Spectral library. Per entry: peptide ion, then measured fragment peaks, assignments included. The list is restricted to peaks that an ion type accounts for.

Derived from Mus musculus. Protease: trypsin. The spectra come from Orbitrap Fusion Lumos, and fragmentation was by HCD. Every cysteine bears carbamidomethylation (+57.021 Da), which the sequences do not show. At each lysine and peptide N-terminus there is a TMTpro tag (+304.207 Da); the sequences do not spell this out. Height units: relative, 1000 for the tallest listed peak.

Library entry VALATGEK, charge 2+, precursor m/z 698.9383
m=305.215 i=758 = cleaved tag
m=376.287 i=313 = a1
m=404.283 i=804 = b1
m=451.320 i=1000 = y1
m=475.320 i=677 = b2
m=580.364 i=156 = y2
m=588.405 i=488 = b3
m=637.386 i=263 = y3
m=659.445 i=321 = b4
m=738.431 i=338 = y4
m=809.469 i=277 = y5
m=922.556 i=207 = y6
m=993.596 i=241 = y7
Match probability: 99%